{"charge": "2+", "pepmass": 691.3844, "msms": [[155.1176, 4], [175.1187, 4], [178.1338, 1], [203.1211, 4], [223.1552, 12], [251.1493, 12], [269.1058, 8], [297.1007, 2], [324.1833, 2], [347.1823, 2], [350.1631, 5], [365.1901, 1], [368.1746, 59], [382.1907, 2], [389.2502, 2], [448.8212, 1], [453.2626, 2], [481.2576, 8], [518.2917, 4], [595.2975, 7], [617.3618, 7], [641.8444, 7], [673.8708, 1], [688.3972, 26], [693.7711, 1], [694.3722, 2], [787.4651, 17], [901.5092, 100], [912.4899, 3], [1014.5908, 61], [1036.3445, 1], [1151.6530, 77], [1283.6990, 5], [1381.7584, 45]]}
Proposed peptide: VMHINVAVETLR - near certain
Error: -0.4 ppm
Matched intensity: 95%
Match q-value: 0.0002
Source protein: Serine/threonine-protein kinase/endoribonuclease IRE1 (ERN1, O75460)
Protein positions: 240-251
Taxon: Homo sapiens
Observed mass: 1380.754 Da
Stretches of unproven order: T10-L11
Explained peaks: 175.12 is y1, 203.12 is a2, 223.16 is int(HI-28), 251.15 is int(HI), 269.11 is int(MH), 350.16 is b3-18, 365.19 is int(HIN), 368.17 is b3, 382.19 is int(MHI), 389.25 is y3, 453.26 is a4, 481.26 is b4, 518.29 is y4, 595.30 is b5, 617.36 is y5, 641.84 is y11^2, 688.40 is y6, 694.37 is b6, 787.47 is y7, 901.51 is y8, 1014.59 is y9, 1151.65 is y10, 1381.76 is prec

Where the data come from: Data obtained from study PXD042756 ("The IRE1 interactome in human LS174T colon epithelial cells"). The sample was taken from Homo sapiens. Experimental condition: strain: LS174T; material: colon epithelial cell line. Digestion was done with trypsin. These spectra were measured on Q Exactive. The software merged each recognised isotope cluster into one peak at charge 1.